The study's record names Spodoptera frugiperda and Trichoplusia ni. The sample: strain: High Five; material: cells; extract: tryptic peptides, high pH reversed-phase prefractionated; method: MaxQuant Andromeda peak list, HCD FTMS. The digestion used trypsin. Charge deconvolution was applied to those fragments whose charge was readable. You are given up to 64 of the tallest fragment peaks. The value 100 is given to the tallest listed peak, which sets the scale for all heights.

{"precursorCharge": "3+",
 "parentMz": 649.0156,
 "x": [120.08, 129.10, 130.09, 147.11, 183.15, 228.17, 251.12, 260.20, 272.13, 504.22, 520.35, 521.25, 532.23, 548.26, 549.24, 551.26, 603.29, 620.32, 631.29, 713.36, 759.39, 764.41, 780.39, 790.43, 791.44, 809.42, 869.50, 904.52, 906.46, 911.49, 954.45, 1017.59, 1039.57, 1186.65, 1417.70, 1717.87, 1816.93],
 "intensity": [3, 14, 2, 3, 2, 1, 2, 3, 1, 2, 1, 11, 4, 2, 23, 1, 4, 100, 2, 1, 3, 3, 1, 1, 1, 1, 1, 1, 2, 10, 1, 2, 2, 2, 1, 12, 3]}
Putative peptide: KVTSIDDFKFEDFIIK
Confidence: very strong, 99%
Formula: C92H141N19O27
Calculated monoisotopic mass: 1944.0244 Da
Precursor mass error: +0.3 ppm
Explained intensity: 29%
Species: Trichoplusia ni
Precursor neutral mass: 1944.025 Da
Order not fixed by the main ion series: T3-D7, E11-D12, F13-I14
Ion assignments:
- y1, 147.11
- y2, 260.20
- y4, 520.35
- y6, 764.41
- y7, 911.49
- y8, 1039.57
- y9, 1186.65
- y14, 1717.87
- y15, 1816.93
- b2, 228.17
- b7, 759.39
- b8, 906.46
- b12++, 713.36
- y1-H2O, 129.10
- y1-NH3, 130.09
- F immonium, 120.08